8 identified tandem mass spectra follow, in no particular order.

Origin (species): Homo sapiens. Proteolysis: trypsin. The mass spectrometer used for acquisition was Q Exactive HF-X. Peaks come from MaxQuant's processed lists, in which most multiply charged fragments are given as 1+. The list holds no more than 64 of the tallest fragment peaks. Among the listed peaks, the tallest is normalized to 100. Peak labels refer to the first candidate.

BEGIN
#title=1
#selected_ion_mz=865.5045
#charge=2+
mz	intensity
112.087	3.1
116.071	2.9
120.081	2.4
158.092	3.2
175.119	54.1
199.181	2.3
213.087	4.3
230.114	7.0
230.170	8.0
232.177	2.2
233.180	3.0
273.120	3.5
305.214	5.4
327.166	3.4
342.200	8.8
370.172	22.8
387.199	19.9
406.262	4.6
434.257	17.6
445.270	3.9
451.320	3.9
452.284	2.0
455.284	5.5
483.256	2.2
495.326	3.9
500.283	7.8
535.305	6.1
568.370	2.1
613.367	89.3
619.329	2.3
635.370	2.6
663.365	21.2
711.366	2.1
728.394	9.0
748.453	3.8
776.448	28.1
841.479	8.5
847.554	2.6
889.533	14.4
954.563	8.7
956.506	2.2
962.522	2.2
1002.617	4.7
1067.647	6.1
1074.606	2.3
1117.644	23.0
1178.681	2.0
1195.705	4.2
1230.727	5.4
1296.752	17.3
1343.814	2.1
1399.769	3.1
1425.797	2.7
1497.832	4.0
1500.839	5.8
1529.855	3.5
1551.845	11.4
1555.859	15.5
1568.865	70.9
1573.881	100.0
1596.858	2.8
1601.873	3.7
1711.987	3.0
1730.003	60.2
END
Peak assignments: y1 = 175.12, y3 = 387.20, y4 = 500.28, y5 = 613.37, y6 = 728.39, y7 = 841.48, y8 = 954.56, y9 = 1067.65, y10 = 1195.71, y11 = 1296.75, b1 = 434.26, b2 = 535.31, b3 = 663.37, b4 = 776.45, b5 = 889.53, b6 = 1002.62, b7 = 1117.64, b8 = 1230.73, b9 = 1343.81, y1-NH3 = 158.09, y2-NH3 = 273.12, y3-NH3 = 370.17, y4-NH3 = 483.26, y6-NH3 = 711.37, y10-NH3 = 1178.68, a1 = 406.26, a3 = 635.37, a4 = 748.45, parent = 1730.00, internal PD = 213.09, internal TQ = 230.11, internal LLD = 342.20, internal ILLD = 455.28, imm R-NH3 = 112.09, intact tag = 305.21
ID: [TMTpro]-ETQILLDLLPDR
Confidence: very strong, 99%
Other candidates: nothing close

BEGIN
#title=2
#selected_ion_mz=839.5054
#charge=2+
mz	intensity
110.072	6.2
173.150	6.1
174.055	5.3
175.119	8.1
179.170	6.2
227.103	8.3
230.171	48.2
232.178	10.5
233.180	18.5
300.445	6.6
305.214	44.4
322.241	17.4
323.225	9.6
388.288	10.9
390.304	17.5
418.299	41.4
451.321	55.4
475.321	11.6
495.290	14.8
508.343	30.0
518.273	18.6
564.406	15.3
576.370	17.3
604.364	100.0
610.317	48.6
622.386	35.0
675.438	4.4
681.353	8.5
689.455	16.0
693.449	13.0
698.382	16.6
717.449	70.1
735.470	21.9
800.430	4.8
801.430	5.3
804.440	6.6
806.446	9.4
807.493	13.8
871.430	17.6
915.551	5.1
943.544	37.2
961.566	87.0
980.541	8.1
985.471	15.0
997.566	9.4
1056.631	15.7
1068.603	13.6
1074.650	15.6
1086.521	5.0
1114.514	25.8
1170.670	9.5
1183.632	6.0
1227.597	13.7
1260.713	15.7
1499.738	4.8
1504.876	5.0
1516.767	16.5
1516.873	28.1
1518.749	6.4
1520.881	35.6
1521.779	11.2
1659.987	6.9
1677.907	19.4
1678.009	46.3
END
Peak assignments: y1 = 451.32, y2 = 508.34, y3 = 622.39, y4 = 735.47, y6 = 961.57, y7 = 1074.65, y9 = 1260.71, b1 = 418.30, b2 = 475.32, b3 = 604.36, b4 = 717.45, b6 = 943.54, b7 = 1056.63, b8 = 1170.67, a1 = 390.30, a3 = 576.37, a4 = 689.46, a6 = 915.55, parent = 1678.01, internal PE = 227.10, intact tag = 305.21
ID: [TMTpro]-LGELPEINGK[TMTpro]
Confidence: very strong, 99%
Other candidates: nothing close

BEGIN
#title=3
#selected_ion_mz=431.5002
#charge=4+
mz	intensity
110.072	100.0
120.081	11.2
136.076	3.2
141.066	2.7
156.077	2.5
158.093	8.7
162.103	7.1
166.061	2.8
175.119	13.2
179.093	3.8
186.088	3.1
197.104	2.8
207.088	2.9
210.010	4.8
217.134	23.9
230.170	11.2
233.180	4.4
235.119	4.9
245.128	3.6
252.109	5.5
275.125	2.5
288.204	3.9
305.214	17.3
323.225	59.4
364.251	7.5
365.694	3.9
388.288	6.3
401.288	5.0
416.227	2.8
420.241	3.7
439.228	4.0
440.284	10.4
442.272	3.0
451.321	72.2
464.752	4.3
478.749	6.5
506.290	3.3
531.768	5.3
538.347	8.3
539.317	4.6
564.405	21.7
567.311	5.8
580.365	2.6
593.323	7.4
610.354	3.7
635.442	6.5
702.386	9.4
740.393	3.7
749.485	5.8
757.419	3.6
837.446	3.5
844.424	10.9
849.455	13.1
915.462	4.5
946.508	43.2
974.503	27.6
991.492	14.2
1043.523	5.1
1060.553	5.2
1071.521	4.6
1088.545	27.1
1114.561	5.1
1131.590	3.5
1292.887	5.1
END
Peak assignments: y1 = 451.32, y2 = 564.41, y3 = 635.44, y4 = 749.49, b5 = 837.45, b6 = 974.50, b7 = 1088.55, b6-H2O++ = 478.75, b7-NH3 = 1071.52, a6 = 946.51, a7 = 1060.55, internal NA-CO = 158.09, internal NA = 186.09, internal HN = 252.11, imm H = 110.07, imm F = 120.08, intact tag = 305.21
ID: [TMTpro]-PFSNSHNALK[TMTpro]
Confidence: very strong, 99%
Other candidates: nothing close

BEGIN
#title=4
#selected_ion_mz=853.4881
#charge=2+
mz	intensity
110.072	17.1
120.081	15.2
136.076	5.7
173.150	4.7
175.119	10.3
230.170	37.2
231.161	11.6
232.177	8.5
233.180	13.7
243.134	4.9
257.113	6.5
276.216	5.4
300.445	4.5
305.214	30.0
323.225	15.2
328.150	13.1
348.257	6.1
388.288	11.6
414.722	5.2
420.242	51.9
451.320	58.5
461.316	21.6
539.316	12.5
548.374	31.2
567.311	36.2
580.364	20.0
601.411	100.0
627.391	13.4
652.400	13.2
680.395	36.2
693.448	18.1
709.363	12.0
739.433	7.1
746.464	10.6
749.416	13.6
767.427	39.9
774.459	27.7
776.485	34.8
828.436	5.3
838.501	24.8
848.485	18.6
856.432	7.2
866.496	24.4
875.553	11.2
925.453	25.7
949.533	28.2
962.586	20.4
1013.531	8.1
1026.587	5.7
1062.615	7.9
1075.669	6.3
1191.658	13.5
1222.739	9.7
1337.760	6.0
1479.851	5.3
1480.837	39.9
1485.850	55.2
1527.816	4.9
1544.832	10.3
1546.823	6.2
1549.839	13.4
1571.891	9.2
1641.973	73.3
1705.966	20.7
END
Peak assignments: y1 = 451.32, y2 = 580.36, y3 = 693.45, y6 = 1026.59, b1 = 420.24, b2 = 567.31, b3 = 680.40, b4 = 767.43, b5 = 866.50, b6 = 1013.53, y4-CH4SO = 776.49, y5-CH4SO = 875.55, y6-CH4SO = 962.59, y7-CH4SO = 1075.67, y8-CH4SO = 1222.74, b4-H2O = 749.42, b5-H2O = 848.49, b6-CH4SO = 949.53, b7-CH4SO = 1062.62, b8-CH4SO = 1191.66, a2 = 539.32, a3 = 652.40, a4 = 739.43, a5 = 838.50, parent = 1705.97, imm F = 120.08, intact tag = 305.21
ID: [TMTpro]-DFLSVM[Oxidation]LEK[TMTpro]
Confidence: very strong, 99%
Other candidates: nothing close

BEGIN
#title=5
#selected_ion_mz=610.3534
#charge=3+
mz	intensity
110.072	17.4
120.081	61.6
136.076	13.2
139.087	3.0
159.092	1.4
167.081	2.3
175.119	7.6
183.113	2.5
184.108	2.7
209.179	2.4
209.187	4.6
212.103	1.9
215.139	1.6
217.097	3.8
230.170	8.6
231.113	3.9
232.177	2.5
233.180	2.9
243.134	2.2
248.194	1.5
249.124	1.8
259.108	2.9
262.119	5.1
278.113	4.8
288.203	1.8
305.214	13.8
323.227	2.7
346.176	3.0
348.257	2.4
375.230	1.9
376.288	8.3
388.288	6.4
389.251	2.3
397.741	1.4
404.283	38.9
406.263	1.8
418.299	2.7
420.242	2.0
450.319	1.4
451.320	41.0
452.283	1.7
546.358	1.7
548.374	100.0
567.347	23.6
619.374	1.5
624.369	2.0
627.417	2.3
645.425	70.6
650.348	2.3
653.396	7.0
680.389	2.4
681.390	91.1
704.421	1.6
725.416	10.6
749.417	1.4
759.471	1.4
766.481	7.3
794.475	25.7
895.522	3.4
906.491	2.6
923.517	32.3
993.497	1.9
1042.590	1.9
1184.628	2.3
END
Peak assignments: y1 = 451.32, y2 = 548.37, y3 = 645.43, y4 = 759.47, b1 = 404.28, b2 = 567.35, b3 = 681.39, b4 = 794.48, b5 = 923.52, b7 = 1184.63, y3-H2O = 627.42, b5-NH3 = 906.49, a1 = 376.29, a3 = 653.40, a4 = 766.48, a5 = 895.52, internal NP-CO = 184.11, internal NP = 212.10, internal IE-CO = 215.14, internal IE = 243.13, internal FN = 262.12, internal YN = 278.11, imm F = 120.08, imm Y = 136.08, intact tag = 305.21
ID: [TMTpro]-VYNIEFNPPK[TMTpro]
Confidence: very strong, 99%
Other candidates: nothing close

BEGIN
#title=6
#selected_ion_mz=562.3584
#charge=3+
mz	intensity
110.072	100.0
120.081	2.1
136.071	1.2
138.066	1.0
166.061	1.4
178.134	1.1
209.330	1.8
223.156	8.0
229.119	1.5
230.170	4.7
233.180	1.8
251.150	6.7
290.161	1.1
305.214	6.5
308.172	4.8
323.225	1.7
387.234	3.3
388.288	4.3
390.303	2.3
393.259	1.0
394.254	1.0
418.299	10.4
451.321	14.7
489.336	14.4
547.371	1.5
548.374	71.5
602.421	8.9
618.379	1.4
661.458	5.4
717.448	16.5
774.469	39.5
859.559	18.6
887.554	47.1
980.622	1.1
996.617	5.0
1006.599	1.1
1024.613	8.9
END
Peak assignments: y1 = 451.32, y2 = 548.37, y3 = 661.46, b1 = 418.30, b2 = 489.34, b3 = 602.42, b4 = 717.45, b5 = 774.47, b6 = 887.55, b7 = 1024.61, b7-H2O = 1006.60, a1 = 390.30, a6 = 859.56, a7 = 996.62, internal LH-CO = 223.16, internal ID = 229.12, internal LH = 251.15, internal GLH = 308.17, imm H = 110.07, intact tag = 305.21
ID: [TMTpro]-LAIDGLHLPK[TMTpro]
Confidence: very strong, 99%
Other candidates: nothing close

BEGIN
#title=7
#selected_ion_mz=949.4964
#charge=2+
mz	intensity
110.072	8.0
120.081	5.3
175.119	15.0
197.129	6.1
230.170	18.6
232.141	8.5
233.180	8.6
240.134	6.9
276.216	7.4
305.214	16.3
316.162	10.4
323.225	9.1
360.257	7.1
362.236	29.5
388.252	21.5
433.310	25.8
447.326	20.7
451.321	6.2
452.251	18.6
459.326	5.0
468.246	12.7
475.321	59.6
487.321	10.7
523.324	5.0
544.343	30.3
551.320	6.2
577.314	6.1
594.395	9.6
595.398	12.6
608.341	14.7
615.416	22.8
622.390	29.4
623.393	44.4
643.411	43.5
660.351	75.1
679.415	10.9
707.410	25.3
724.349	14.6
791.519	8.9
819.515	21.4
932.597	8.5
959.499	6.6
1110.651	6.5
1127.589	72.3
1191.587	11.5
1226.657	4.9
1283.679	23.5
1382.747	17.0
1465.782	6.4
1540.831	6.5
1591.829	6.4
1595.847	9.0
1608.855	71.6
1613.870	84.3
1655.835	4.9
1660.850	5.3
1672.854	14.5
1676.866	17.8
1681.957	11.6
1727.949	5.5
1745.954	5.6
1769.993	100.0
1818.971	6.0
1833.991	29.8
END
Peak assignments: y1 = 175.12, y2 = 232.14, y5 = 577.31, y6 = 724.35, y11 = 1191.59, b1 = 452.25, b2 = 551.32, b3 = 608.34, b4 = 707.41, y3-NH3 = 316.16, y6-CH4SO = 660.35, y9-CH4SO = 959.50, y11-CH4SO = 1127.59, y12-CH4SO = 1226.66, y13-CH4SO = 1283.68, y14-CH4SO = 1382.75, b2-CH4SO = 487.32, b3-CH4SO = 544.34, b4-CH4SO = 643.41, b9-CH4SO = 1110.65, a2 = 523.32, a4 = 679.42, intact tag = 305.21
ID: [TMTpro]-M[Oxidation]VGVPAALDM[Oxidation]MLTGR
Confidence: strong, 85%
Other candidates: nothing close

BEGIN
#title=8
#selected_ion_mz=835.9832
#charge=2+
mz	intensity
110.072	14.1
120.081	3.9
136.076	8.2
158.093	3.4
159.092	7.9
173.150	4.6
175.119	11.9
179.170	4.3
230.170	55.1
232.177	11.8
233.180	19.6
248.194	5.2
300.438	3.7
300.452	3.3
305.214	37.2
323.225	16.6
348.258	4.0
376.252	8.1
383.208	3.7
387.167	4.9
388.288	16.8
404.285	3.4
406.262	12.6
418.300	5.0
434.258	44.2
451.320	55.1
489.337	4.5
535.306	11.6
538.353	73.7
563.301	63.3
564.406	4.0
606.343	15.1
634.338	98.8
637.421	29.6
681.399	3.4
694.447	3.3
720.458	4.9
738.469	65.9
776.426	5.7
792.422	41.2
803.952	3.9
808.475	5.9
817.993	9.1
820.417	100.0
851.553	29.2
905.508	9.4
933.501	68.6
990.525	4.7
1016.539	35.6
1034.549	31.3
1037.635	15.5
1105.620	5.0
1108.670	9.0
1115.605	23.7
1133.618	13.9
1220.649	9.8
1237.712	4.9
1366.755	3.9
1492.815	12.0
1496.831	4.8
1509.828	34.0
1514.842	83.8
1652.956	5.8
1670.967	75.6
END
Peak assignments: y1 = 451.32, y2 = 538.35, y3 = 637.42, y4 = 738.47, y5 = 851.55, y6 = 1037.64, y7 = 1108.67, y8 = 1237.71, b1 = 434.26, b2 = 563.30, b3 = 634.34, b4 = 820.42, b5 = 933.50, b6 = 1034.55, b7 = 1133.62, b8 = 1220.65, y4-H2O = 720.46, b6-H2O = 1016.54, b7-H2O = 1115.61, a1 = 406.26, a2 = 535.31, a3 = 606.34, a4 = 792.42, a5 = 905.51, a7 = 1105.62, parent = 1670.97, internal EAW = 387.17, imm W = 159.09, intact tag = 305.21
ID: [TMTpro]-EEAWITVSK[TMTpro]
Confidence: very strong, 99%
Other candidates: nothing close